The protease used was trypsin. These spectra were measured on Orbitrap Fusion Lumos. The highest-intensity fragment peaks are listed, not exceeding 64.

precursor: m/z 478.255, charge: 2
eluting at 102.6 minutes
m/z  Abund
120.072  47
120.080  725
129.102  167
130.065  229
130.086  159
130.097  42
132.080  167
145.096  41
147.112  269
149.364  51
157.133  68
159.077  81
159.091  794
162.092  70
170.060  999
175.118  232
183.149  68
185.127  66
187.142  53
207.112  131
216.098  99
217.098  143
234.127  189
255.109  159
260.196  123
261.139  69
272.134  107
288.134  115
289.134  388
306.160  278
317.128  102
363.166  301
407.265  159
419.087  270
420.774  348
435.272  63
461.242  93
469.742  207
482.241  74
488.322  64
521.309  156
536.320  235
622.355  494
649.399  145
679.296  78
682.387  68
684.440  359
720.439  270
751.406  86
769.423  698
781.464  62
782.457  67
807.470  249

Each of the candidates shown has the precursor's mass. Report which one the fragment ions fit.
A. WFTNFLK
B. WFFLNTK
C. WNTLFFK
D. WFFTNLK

Selected: A, WFTNFLK. The counts of b and y ions that match are 6 for A, 3 for B, 2 for C and 4 for D.

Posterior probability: 99%
Peak labels: Imm-F at 120.080 | y1-H2O at 129.102 | y1-NH3 at 130.086 | y1 at 147.112 | Imm-W at 159.091 | y2 at 260.196 | a2 at 306.160 | internal FTN at 363.166 | y3 at 407.265 | precursor-NH3++ at 469.742 | y4 at 521.309 | y5 at 622.355 | y6-H2O at 751.406 | y6 at 769.423